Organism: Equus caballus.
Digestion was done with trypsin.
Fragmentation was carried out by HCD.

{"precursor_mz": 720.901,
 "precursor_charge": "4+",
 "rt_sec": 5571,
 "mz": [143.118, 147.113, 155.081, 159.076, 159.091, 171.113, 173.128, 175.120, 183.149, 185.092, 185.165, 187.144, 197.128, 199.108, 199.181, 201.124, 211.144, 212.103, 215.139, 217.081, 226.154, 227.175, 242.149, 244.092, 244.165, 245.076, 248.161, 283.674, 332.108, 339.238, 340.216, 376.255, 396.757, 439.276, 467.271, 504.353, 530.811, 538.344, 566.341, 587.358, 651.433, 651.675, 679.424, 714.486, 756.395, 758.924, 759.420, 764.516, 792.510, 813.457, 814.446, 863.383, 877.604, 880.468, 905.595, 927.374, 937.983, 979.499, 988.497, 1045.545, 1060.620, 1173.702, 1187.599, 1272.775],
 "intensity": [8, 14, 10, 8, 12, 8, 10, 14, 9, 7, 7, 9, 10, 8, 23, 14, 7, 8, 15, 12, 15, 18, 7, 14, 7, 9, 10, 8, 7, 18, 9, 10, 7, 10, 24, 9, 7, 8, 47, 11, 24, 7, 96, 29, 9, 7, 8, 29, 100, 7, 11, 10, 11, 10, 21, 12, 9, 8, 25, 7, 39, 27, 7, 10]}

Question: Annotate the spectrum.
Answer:
143.12: int LG-CO
147.11: y1
171.11: int LG
183.15: int PL-CO
187.14: int LT-CO
197.13: int LT-H2O
199.11: int TP
199.18: int LL-CO
211.14: int PL
212.10: int PN
215.14: int LT
217.08: int TD
227.18: int LL
244.09: int DQ
244.17: y4-NH3²⁺
245.08: int DE
248.16: y2
283.67: b5²⁺
332.11: int TDD
339.24: int PLK
340.22: b6²⁺
376.26: y3
396.76: b7²⁺
439.28: a4
467.27: b4
504.35: y4
530.81: y10²⁺
538.34: a5
566.34: b5
587.36: y11²⁺
651.43: a6
679.42: b6
714.49: y6
758.92: y14²⁺
759.42: y14²⁺ 13C
764.52: a7
792.51: b7
814.45: y15-NH3²⁺
877.60: a8
880.47: y16²⁺
905.60: b8
937.98: y17²⁺
979.50: y18-H2O²⁺
988.50: y18²⁺
1060.62: y10
1173.70: y11
1272.78: y12

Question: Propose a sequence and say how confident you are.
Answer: RPNVVLLLTDDQDEVLGGMTPLKKTK
Match probability: 0.99

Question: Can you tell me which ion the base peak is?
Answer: That's b7 at m/z 792.510, in other words the first 7 residues (RPNVVLL), charge 1+.

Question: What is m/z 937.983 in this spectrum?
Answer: Identity of m/z 937.983: y17²⁺ - the last 17 residues (DDQDEVLGGMTPLKKTK), charge 2+.

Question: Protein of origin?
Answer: N-acetylglucosamine-6-sulfatase (GNS, A0A3Q2I189), residues 47 to 72 (other genes whose proteins hold it: 1).

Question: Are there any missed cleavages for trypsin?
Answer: Total missed: 2 (after K23 and K24).